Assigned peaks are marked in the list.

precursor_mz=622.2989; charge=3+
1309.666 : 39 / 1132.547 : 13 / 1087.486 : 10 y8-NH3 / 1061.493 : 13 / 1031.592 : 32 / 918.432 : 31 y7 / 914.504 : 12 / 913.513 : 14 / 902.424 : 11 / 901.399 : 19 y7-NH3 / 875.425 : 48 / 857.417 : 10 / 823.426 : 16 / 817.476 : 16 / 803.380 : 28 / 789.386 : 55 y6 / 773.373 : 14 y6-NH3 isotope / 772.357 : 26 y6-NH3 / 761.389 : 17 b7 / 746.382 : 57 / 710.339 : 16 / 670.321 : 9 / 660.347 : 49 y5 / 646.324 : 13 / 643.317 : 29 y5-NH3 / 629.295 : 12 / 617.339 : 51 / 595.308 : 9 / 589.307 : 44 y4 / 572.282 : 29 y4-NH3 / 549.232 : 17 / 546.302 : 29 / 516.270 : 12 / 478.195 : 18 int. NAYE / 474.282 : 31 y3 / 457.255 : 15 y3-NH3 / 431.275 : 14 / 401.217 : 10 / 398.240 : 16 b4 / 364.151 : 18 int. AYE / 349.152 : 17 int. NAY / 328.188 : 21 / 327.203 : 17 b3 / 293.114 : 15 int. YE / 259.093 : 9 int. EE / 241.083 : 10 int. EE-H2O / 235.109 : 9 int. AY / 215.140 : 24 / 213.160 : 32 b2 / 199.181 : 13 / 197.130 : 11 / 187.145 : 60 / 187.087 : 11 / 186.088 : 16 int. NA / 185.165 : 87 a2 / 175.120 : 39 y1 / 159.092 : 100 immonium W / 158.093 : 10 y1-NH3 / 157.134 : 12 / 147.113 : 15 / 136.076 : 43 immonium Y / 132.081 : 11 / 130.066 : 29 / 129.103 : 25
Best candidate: IVNAYEAWEEADQK[+43.0058]R 0.90
Elemental formula: C81H121N23O28
Calculated monoisotopic mass: 1863.8751 Da
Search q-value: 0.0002
Precursor neutral mass: 1863.875 Da
Residues whose order the peaks leave open: I1-V2, Y5-A7, Q13-K14

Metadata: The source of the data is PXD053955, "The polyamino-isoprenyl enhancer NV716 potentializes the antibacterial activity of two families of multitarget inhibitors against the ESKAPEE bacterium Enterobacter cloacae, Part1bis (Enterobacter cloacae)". organism=Enterobacter cloacae. Experimental condition: strain: ATCC 23355; material: cell lysate; extract: streptavidin enrichment of click-labelled proteins. Protease: trypsin. Acquisition instrument: Q Exactive Plus. Processing: isotope clusters collapsed and converted to charge 1; other peaks left as measured.